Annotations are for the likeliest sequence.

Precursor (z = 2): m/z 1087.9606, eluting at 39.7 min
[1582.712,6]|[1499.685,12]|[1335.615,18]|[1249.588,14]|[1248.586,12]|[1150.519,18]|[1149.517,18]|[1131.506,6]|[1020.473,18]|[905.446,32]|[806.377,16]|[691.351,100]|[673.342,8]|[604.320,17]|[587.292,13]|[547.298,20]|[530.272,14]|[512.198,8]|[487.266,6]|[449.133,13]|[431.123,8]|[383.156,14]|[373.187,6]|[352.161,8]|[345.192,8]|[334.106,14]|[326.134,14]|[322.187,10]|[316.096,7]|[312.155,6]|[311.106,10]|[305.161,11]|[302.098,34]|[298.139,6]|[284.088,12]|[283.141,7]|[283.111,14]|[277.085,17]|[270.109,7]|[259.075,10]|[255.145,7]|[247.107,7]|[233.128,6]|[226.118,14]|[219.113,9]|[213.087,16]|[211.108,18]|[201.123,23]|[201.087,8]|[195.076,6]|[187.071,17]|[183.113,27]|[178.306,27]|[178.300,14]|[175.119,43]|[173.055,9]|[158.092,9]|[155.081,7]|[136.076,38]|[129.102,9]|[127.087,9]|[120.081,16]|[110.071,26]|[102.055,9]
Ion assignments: [(175.12, "y1 +R"), (322.19, "y2 +F"), (547.30, "y5 +PGA"), (604.32, "y6 +G"), (691.35, "y7 +S"), (806.38, "y8 +D"), (905.45, "y9 +V"), (1020.47, "y10 +D"), (1149.52, "y11 +E"), (1248.59, "y12 +V"), (1335.62, "y13 +S"), (158.09, "y1-NH3"), (305.16, "y2-NH3"), (530.27, "y5-NH3"), (587.29, "y6-NH3"), (673.34, "y7-H2O"), (1131.51, "y11-H2O"), (211.11, "b2-H2O"), (326.13, "b3-H2O"), (383.16, "b4-H2O"), (512.20, "b5-H2O"), (102.06, "a1"), (201.12, "a2"), (127.09, "GP-CO internal"), (155.08, "GP internal"), (173.06, "DG internal"), (187.07, "GE internal"), (219.11, "AF internal"), (226.12, "PGA internal"), (259.08, "EM(+15.99)-H2O internal"), (277.09, "EM(+15.99) internal"), (283.11, "M(+15.99)Y-CO internal"), (283.14, "GPGA internal"), (284.09, "DGE-H2O internal"), (302.10, "DGE internal"), (311.11, "M(+15.99)Y internal"), (316.10, "GEM(+15.99)-H2O internal"), (334.11, "GEM(+15.99) internal"), (373.19, "PGAF internal"), (449.13, "DGEM(+15.99) internal"), (120.08, "Imm-F"), (136.08, "Imm-Y"), (1150.52, "y11 13C"), (1249.59, "y12 13C")]
Leading candidate: EVDGEM(+15.99)YSVEDVDSGPGAFR [99%]
Explained intensity: 77%; Backbone bonds with an ion: 11 of 19; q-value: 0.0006; Taxon: Scylla paramamosain; Stretches of unproven order: E1-Y7, P16-A18

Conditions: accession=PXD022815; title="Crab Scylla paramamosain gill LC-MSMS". The sample analysed here came from Scylla paramamosain. The proteins had been digested by trypsin. Spectra were recorded on Orbitrap Fusion Lumos using HCD fragmentation.